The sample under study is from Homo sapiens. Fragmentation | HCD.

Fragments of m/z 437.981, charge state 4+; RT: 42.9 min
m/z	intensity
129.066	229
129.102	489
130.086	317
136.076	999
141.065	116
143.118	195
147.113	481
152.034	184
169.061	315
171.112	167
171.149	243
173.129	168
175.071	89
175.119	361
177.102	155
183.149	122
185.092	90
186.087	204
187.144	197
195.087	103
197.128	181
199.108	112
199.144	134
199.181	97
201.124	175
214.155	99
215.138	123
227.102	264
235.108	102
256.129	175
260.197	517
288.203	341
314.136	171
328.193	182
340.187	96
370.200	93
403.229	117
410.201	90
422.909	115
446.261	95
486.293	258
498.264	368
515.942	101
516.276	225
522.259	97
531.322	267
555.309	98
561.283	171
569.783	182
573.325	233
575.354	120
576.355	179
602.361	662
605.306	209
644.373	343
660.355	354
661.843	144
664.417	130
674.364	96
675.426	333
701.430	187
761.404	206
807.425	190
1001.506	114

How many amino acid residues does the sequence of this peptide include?
16 amino acid residues.

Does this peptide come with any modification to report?
No, none to report.

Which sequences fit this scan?
GQQLLAHGHYASPEIK (prob. 0.99)

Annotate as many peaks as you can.
Y immonium 136.076, y(2) 260.197, y(1)-H2O 129.102, y(1) 147.113, y(1)-NH3 130.086, b(2)-NH3 169.061, y(4) 486.293, y(5) 573.325, y(11)++ 605.306, b(2) 186.087, y(7) 807.425, y(10)++ 569.783, internal ASP 256.129, internal SPE 314.136, y(12)++ 661.843, y(9) 1001.506, y(5)-H2O 555.309, internal PEI 340.187, b(4)-NH3 410.201

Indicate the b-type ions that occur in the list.
b2.

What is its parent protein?
Spectrin alpha chain, non-erythrocytic 1 (SPTAN1, Q13813), residues 1402 to 1417.

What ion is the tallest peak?
The ion at m/z 136.076 is Y immonium, corresponding to the immonium ion of tyrosine.

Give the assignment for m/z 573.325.
m/z 573.325 = y(5); the last 5 residues (SPEIK), charge 1+.